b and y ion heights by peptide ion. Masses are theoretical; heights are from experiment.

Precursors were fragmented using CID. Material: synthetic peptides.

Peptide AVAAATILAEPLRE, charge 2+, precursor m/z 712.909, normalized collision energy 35
{304.16, 5} (y2)
{313.19, 1} (b4)
{384.22, 3} (b5)
{485.27, 4} (b6)
{514.30, 100} (y4)
{598.36, 13} (b7)
{627.86, 2} (y12++)
{639.38, 28} (b13++)
{643.34, 66} (y5)
{782.48, 38} (b9)
{827.46, 45} (y7)
{911.52, 47} (b10)
{940.55, 8} (y8)
{1041.59, 7} (y9)
{1112.63, 3} (y10)
{1121.66, 4} (b12)
{1277.76, 2} (b13)

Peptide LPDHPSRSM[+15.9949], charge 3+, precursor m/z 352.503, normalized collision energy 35
{297.14, 24} (y5++)
{365.67, 4} (y6++)
{423.18, 12} (y7++)
{463.23, 20} (b4)
{471.71, 100} (y8++)
{593.27, 2} (y5)

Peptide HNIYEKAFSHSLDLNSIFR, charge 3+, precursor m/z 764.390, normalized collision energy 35
{252.11, 15} (b2)
{322.19, 4} (y2)
{365.19, 8} (b3)
{375.22, 3} (y6++)
{428.72, 2} (b7++)
{435.27, 5} (y3)
{489.27, 5} (y8++)
{502.25, 3} (b8++)
{522.30, 6} (y4)
{528.26, 10} (b4)
{532.79, 4} (y9++)
{545.77, 2} (b9++)
{601.32, 13} (y10++)
{614.30, 18} (b10++)
{636.35, 20} (y5)
{644.84, 14} (y11++)
{657.30, 32} (b5)
{714.36, 28} (b12++)
{718.37, 6} (y12++)
{749.43, 43} (y6)
{753.89, 13} (y13++)
{771.87, 2} (b13++)
{785.39, 4} (b6)
{817.94, 16} (y14++)
{828.41, 11} (b14++)
{856.43, 4} (b7)
{864.46, 40} (y7)
{882.46, 6} (y15++)
{885.43, 5} (b15++)
{928.95, 6} (b16++)
{963.99, 70} (y16++)
{977.54, 37} (y8)
{985.49, 5} (b17++)
{1003.50, 6} (b8)
{1020.53, 91} (y17++)
{1059.03, 8} (b18++)
{1064.57, 45} (y9)
{1077.55, 100} (y18++)
{1090.53, 10} (b9)
{1201.63, 8} (y10)
{1227.59, 2} (b10)
{1288.66, 6} (y11)
{1435.73, 4} (y12)
{1506.77, 4} (y13)

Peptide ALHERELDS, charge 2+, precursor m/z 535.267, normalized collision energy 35
{221.08, 3} (y2)
{304.17, 4} (b5++)
{322.19, 8} (b3)
{368.69, 4} (b6++)
{425.23, 16} (b7++)
{443.21, 100} (y7++)
{451.23, 4} (b4)
{482.75, 85} (b8++)
{499.75, 7} (y8++)
{607.33, 2} (b5)
{619.30, 6} (y5)
{736.37, 4} (b6)
{748.35, 15} (y6)
{849.46, 8} (b7)
{885.41, 8} (y7)
{964.48, 1} (b8)

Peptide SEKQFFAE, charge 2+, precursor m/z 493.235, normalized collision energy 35
{148.06, 31} (y1)
{217.08, 30} (b2)
{219.10, 69} (y2)
{345.18, 7} (b3)
{366.17, 32} (y3)
{384.19, 6} (b6++)
{385.20, 2} (y6++)
{419.71, 31} (b7++)
{449.72, 6} (y7++)
{473.24, 24} (b4)
{513.23, 13} (y4)
{620.30, 39} (b5)
{641.29, 11} (y5)
{767.37, 91} (b6)
{769.39, 89} (y6)
{838.41, 100} (b7)
{898.43, 1} (y7)

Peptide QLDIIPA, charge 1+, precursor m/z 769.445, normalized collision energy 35
{357.18, 3} (b3)
{470.26, 9} (b4)
{528.30, 1} (y5)
{583.34, 100} (b5)
{680.40, 3} (b6)